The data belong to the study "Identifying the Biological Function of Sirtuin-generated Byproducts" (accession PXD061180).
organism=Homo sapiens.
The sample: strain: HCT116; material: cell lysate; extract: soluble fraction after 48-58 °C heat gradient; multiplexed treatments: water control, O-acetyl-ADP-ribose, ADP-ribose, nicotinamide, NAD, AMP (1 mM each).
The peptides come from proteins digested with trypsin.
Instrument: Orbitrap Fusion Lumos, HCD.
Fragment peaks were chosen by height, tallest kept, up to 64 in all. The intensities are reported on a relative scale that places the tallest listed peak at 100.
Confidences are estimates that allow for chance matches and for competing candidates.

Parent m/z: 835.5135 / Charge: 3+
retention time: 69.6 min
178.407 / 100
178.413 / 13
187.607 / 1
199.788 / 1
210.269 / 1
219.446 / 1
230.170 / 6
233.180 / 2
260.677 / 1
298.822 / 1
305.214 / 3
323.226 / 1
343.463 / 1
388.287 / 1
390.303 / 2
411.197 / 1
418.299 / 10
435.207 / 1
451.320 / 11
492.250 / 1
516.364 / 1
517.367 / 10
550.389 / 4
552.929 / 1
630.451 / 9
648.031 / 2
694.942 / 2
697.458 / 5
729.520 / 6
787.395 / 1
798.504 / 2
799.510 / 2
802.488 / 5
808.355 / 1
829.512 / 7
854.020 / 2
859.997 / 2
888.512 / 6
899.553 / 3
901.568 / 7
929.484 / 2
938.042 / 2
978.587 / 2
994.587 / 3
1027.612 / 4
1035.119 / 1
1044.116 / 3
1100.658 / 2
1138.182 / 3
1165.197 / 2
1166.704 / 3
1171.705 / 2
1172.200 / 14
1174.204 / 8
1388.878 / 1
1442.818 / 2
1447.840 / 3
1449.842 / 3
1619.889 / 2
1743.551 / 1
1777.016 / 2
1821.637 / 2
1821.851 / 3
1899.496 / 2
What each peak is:
m/z 451.320: y1 +K(tmtpro)
m/z 550.389: y2 +V
m/z 697.458: y3 +F
m/z 798.504: y4 +T
m/z 899.553: y5 +T
m/z 1388.878: y7 +GK(tmtpro)
m/z 694.942: y7 2+
m/z 802.488: y10 2+ +GGT
m/z 859.997: y11 2+ +D
m/z 888.512: y12 2+ +G
m/z 938.042: y13 2+ +V
m/z 994.587: y14 2+ +L
m/z 1044.116: y15 2+ +V
m/z 418.299: b1 +(tmtpro)-L
m/z 517.367: b2 +V
m/z 630.451: b3 +L
m/z 729.520: b4 +V
m/z 901.568: b6 +GD
m/z 854.020: b12 2+
m/z 1027.612: b15 2+ +TFV
m/z 1035.119: y15-H2O 2+
m/z 390.303: a1
m/z 829.512: prec-H2O 3+
m/z 305.214: cleaved tag
Proposed peptides: {"(tmtpro)-LVLVGDGGTGK(tmtpro)TTFVK(tmtpro)": 0.99}
Elemental formula: C96[13C]21H197N21[15N]6O31 | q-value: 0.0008 | Species: Homo sapiens